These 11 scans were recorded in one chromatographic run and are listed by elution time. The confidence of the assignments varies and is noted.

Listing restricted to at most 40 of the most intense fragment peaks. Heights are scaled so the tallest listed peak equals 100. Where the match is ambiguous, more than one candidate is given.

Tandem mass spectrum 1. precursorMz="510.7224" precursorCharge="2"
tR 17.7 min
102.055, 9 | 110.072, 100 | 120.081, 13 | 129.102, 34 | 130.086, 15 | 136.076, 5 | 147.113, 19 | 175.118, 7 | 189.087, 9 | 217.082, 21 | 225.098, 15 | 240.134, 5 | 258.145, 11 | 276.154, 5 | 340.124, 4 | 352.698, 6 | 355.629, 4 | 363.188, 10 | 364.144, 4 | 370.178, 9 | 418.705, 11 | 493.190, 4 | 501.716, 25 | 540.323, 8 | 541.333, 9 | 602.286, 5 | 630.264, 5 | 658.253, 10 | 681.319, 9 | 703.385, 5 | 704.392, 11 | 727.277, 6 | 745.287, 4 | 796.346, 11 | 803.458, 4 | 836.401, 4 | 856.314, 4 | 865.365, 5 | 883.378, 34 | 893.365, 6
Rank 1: HSDGNFSEK - secure
Formula: C42H61N13O17
Bonds covered: 6 of 8
Protein match: Guanylyl cyclase C (Gucy2c, Q3UWA6)
Annotation: 102.055: imm E, 110.072: imm H, 120.081: imm F, 129.102: y1-H2O, 130.086: y1-NH3, 147.113: y1, 189.087: internal SE-CO, 217.082: internal SE, 225.098: b2, 258.145: y2-H2O, 276.154: y2, 340.124: b3, 363.188: y3, 364.144: b7-H2O++, 501.716: precursor-H2O++, 630.264: a6, 658.253: b6, 681.319: y6, 727.277: b7-H2O, 745.287: b7, 796.346: y7, 856.314: b8-H2O, 865.365: y8-H2O, 883.378: y8

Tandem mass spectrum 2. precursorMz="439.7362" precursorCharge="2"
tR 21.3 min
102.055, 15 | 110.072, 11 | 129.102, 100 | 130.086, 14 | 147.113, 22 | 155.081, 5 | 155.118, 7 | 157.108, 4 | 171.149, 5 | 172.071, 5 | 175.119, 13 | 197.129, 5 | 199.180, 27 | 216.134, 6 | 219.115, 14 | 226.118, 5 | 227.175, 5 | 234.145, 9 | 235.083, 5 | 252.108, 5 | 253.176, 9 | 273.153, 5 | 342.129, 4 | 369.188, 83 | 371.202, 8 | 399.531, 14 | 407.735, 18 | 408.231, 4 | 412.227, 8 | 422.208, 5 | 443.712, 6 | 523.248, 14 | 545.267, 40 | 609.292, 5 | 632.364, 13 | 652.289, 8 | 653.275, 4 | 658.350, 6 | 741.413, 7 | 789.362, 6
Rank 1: M[+15.9949]VDELKK - favoured; LLEM[+15.9949]TQK - outside chance
Another sequence also explains some of the peaks.
Annotation (top candidate): 102.055: imm E, 129.102: y1-H2O, 130.086: y1-NH3, 147.113: y1, 219.115: a2, 407.735: precursor-CH4SO++, 632.364: y5

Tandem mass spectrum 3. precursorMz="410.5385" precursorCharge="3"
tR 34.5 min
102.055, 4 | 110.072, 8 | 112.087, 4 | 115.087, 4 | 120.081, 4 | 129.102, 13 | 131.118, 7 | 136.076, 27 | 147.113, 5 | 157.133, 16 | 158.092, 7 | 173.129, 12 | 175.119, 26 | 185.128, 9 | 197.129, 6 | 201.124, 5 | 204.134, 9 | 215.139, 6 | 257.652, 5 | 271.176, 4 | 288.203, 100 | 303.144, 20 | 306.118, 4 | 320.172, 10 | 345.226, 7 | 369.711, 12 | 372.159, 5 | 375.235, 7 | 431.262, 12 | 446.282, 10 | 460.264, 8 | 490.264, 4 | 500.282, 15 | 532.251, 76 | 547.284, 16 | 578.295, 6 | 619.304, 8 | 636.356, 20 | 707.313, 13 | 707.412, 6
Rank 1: QGHPNSYALSR - uncertain
Annotation: 110.072: imm H, 112.087: imm R-NH3, 136.076: imm Y, 158.092: a2, 175.119: y1, 306.118: b3-NH3, 375.235: y3

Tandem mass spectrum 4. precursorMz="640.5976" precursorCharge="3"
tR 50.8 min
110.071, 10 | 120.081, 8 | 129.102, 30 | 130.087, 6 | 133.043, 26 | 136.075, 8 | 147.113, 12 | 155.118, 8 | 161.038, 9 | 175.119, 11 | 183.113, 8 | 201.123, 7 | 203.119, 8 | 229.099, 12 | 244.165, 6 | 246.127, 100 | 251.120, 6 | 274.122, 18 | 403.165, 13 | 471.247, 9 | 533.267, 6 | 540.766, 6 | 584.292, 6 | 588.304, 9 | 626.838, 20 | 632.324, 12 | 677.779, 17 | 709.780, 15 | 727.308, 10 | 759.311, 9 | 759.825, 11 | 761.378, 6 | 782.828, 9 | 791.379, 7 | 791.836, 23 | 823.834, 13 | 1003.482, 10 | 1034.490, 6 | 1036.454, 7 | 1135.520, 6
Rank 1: C[+57.0215]IEVC[+57.0215]C[+57.0215]GSVM[+15.9949]EM[+15.9949]REK - probable
Formula: C73H126N22O28S5
Bonds covered: 4 of 14
Protein match: Sodium/potassium-transporting ATPase subunit alpha-1 (Atp1a1, Q8VDN2)
Annotation: 129.102: y1-H2O, 130.087: y1-NH3, 133.043: a1, 147.113: y1, 246.127: a2, 274.122: b2, 403.165: b3, 677.779: y11-CH4SO++, 709.780: y11++, 759.311: y12++, 791.836: y13-CH4SO++, 823.834: y13++, 1034.490: y9-CH4SO

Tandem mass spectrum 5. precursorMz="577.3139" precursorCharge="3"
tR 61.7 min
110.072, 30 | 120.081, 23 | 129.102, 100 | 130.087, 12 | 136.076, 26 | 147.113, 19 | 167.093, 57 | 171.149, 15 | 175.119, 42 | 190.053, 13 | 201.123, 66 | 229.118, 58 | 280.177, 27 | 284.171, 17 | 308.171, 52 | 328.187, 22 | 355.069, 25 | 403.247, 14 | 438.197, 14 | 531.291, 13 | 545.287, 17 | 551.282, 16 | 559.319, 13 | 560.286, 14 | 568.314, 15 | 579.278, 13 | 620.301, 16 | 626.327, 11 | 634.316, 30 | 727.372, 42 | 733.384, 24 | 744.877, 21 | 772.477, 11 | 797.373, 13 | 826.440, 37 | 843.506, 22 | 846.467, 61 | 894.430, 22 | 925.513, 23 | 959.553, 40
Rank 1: LKEENC[+57.0215]IALKDQLR - probable
Formula: C73H128N22O24S
Bonds covered: 5 of 13
Protein match: Golgb1 protein (Golgb1, B2RWW2)
Annotation: 175.119: y1, 531.291: y4, 744.877: y12++, 772.477: y6, 843.506: y7

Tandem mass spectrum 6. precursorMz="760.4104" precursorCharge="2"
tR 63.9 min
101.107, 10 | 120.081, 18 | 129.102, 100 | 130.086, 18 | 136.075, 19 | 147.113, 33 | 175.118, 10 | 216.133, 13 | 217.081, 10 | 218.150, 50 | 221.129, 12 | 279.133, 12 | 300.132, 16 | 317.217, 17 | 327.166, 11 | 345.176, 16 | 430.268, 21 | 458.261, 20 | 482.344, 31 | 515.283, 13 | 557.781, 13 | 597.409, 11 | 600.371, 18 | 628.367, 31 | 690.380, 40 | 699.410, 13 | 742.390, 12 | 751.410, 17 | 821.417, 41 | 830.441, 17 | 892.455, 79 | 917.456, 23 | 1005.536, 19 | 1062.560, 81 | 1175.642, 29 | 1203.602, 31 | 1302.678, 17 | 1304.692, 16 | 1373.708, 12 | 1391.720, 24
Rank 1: KSEIGIAMGSGTAVAK - secure
Formula: C64H114N18O22S
Bonds covered: 11 of 15
Protein match: Sarcoplasmic/endoplasmic reticulum calcium ATPase 2 (Atp2a2, O55143)
Annotation: 101.107: a1, 129.102: y1-H2O, 130.086: y1-NH3, 147.113: y1, 216.133: b2, 217.081: internal SE, 218.150: y2, 317.217: y3, 327.166: b3-H2O, 345.176: b3, 430.268: a4, 458.261: b4, 515.283: b5, 557.781: b12-H2O++, 600.371: a6, 628.367: b6, 690.380: y8, 751.410: precursor-H2O++, 821.417: y9, 830.441: b8, 892.455: y10, 1005.536: y11, 1062.560: y12, 1175.642: y13, 1203.602: b13, 1302.678: b14, 1304.692: y14, 1373.708: b15, 1391.720: y15

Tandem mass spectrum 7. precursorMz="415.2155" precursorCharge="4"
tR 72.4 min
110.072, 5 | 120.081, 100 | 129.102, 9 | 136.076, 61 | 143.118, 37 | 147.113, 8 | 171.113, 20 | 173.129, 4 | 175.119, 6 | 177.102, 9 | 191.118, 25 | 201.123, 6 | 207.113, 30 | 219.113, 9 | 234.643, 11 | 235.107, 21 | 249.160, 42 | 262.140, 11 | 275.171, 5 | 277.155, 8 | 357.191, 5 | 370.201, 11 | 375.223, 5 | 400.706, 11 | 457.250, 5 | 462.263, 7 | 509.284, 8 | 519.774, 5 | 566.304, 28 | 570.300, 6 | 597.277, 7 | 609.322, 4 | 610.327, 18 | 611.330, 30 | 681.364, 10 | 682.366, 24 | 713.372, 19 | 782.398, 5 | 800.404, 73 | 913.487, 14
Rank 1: GFNTVTDAIGVDHRR - secure
Formula: C70H112N24O23
Bonds covered: 7 of 14
Protein match: Dihydroorotate dehydrogenase (quinone), mitochondrial (Dhodh, O35435)
Annotation: 110.072: imm H, 120.081: imm F, 175.119: y1, 177.102: a2, 234.643: y3++, 370.201: y6++, 462.263: y8++, 519.774: y9++, 570.300: y10++, 682.366: y5

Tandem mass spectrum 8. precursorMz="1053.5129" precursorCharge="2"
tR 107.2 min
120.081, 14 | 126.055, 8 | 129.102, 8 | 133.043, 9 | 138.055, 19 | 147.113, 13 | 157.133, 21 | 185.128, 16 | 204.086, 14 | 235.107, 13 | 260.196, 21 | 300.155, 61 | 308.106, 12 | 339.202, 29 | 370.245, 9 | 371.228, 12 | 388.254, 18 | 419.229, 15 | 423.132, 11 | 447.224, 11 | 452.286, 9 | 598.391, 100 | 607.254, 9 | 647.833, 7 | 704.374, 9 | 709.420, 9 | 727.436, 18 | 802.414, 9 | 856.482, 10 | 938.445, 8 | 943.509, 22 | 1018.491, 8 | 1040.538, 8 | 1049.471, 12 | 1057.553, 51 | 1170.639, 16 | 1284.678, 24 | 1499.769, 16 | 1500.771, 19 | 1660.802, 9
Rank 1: ALDFC[+57.0215]SQNINSEEPLQLK - secure
Formula: C90H144N24O32S
Bonds covered: 14 of 17
Protein match: Butyrophilin-like protein 1 (Btnl1, Q7TST0)
Annotation: 120.081: imm F, 129.102: y1-H2O, 133.043: imm C(cam), 147.113: y1, 157.133: a2, 185.128: b2, 260.196: y2, 300.155: b3, 308.106: internal FC[+57.0215], 339.202: internal PLQ, 370.245: y3-H2O, 371.228: y3-NH3, 388.254: y3, 419.229: a4, 423.132: internal DFC[+57.0215], 447.224: b4, 452.286: internal PLQL, 598.391: y5, 607.254: b5, 709.420: y6-H2O, 727.436: y6, 856.482: y7, 943.509: y8, 1049.471: b9, 1057.553: y9, 1170.639: y10, 1284.678: y11, 1499.769: y13, 1500.771: y13 isotope

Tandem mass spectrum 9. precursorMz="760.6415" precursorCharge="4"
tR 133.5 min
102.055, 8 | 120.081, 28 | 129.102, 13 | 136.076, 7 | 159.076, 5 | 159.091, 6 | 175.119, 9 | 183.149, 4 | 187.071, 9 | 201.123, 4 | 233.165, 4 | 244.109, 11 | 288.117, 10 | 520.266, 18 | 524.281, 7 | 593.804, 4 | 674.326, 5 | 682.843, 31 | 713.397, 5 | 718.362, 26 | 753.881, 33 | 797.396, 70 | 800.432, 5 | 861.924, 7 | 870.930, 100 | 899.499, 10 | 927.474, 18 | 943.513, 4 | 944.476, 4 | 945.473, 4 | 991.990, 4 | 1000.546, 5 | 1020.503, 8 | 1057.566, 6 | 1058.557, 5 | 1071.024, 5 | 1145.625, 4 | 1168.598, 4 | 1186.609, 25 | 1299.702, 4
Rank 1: GWLKIDSVTGEIFSAAPLDRETESVYR - secure
Formula: C136H211N35O44
Bonds covered: 16 of 26
Protein match: Cadherin-17 (Cdh17, Q9R100)
Annotation: 102.055: imm E, 120.081: imm F, 136.076: imm Y, 159.076: internal TG, 159.091: imm W, 175.119: y1, 187.071: internal GE, 201.123: internal VT, 244.109: b2, 288.117: internal TGE, 520.266: y8++, 524.281: y4, 593.804: b11++, 674.326: y11-NH3++, 682.843: y11++, 713.397: b6, 718.362: y12++, 753.881: y13++, 797.396: y14++, 800.432: b7, 861.924: y15-H2O++, 870.930: y15++, 899.499: b8, 927.474: y16++, 943.513: b18++, 991.990: y17++, 1000.546: b9, 1020.503: y18++, 1057.566: b10, 1071.024: y19++, 1168.598: b11-H2O, 1186.609: b11, 1299.702: b12

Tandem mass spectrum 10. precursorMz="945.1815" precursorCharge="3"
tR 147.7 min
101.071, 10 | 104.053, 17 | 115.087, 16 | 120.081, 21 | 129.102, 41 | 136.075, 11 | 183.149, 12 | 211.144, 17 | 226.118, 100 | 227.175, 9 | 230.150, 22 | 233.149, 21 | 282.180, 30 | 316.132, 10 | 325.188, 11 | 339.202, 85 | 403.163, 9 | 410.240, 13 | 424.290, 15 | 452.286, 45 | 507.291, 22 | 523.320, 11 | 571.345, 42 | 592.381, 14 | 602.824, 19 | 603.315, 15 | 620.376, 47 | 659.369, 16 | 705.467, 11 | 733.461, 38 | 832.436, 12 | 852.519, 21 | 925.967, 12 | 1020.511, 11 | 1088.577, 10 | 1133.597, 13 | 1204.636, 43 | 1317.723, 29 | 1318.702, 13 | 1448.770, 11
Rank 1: TKPNLMFSTLAIMSTMTLPLAPQLIT - probable
Formula: C128H217N29O36S3
Bonds covered: 10 of 25
Annotation: 101.071: imm Q, 104.053: imm M, 120.081: imm F, 230.150: b2, 233.149: y2, 282.180: internal PLA, 325.188: internal PNL, 339.202: internal PQL, 410.240: internal LAPQ, 452.286: internal PQLI, 507.291: internal PLAPQ, 571.345: y5, 602.824: b11++, 620.376: internal PLAPQL, 659.369: b12++, 832.436: b7, 852.519: y8, 925.967: b17-H2O++, 1020.511: b9, 1133.597: b10, 1204.636: b11, 1317.723: b12, 1448.770: b13

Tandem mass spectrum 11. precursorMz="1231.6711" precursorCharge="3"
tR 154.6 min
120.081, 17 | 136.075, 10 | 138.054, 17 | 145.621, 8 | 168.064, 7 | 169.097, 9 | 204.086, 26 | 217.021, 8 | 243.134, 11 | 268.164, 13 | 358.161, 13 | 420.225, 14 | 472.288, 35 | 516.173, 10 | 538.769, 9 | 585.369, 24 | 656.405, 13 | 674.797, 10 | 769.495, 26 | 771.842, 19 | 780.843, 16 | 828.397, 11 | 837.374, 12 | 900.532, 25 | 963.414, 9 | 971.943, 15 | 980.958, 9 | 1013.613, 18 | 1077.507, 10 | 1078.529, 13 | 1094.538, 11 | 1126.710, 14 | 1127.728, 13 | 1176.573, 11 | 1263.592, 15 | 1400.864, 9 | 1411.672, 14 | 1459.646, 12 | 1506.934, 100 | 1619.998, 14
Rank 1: LTHTSTM[+15.9949]DAQEVETIWTILPAVILIMIALPSLR - probable
Formula: C167H278N40O49S2
Bonds covered: 13 of 32
Protein match: Cytochrome c oxidase subunit 2 (Mtco2, P00405)
Annotation: 169.097: internal PA, 268.164: internal PAV, 358.161: internal EVE, 472.288: y4, 585.369: y5, 656.405: y6, 769.495: y7, 771.842: b14-H2O++, 780.843: b14++, 828.397: b15-H2O++, 837.374: b15++, 900.532: y8, 971.943: b17-H2O++, 980.958: b17++, 1013.613: y9, 1126.710: y10, 1459.646: b13, 1506.934: y14, 1619.998: y15

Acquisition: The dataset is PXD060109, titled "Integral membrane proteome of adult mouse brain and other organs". The sample derives from Mus musculus. The sample: genotype: wild type; material: intestine; extract: integral membrane fraction (carbonate-extracted); time: adult. Enzyme used for proteolysis: trypsin.